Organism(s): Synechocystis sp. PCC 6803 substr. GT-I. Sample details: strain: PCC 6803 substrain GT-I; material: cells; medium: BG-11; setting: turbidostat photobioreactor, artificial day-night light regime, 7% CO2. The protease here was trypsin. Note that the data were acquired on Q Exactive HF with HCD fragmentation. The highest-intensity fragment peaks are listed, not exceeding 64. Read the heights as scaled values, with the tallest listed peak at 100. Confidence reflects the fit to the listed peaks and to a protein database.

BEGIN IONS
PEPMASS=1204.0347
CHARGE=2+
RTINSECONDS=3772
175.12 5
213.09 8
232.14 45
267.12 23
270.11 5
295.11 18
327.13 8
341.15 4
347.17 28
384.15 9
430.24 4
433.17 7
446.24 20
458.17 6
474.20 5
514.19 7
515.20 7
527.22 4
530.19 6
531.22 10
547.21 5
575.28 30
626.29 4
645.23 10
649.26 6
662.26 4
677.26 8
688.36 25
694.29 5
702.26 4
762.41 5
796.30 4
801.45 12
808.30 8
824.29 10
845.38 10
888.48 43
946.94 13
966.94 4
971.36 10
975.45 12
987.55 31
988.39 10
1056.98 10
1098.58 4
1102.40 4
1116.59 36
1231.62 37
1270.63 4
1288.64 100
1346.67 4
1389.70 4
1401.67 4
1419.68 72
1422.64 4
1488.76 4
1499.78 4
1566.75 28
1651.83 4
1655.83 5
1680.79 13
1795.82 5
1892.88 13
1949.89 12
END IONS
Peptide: MYYGPDNFMGN(+0.98)EVSLLEVDGR (prob. 99%)
Calculated mass: 2406.0508 Da; Precursor error: +1.7 ppm; Matched intensity: 85%; Bond coverage: 19 of 20; Neutral mass: 2406.055 Da; Residues whose order the peaks leave open: M1-Y2
Matched peaks:
- y1, 175.12
- int PD, 213.09
- y2, 232.14
- a2, 267.12
- int GPD, 270.11
- b2, 295.11
- int PDN, 327.13
- y3, 347.17
- int GPDN, 384.15
- int YGPD, 433.17
- y4, 446.24
- b3, 458.17
- int PDNF, 474.20
- b4, 515.20
- y5, 575.28
- int PDNFMG, 662.26
- y6, 688.36
- y7, 801.45
- b7-NH3, 824.29
- y8, 888.48
- y17^2, 946.94
- y18-NH3^2, 966.94
- b8-NH3, 971.36
- y18^2, 975.45
- y9, 987.55
- b8, 988.39
- y19^2, 1056.98
- y10-H2O, 1098.58
- b9-NH3, 1102.40
- y10, 1116.59
- y11, 1231.62
- y12-H2O, 1270.63
- y12, 1288.64
- y13-H2O, 1401.67
- y13, 1419.68
- y14, 1566.75
- y15, 1680.79
- y16, 1795.82
- y17, 1892.88
- y18, 1949.89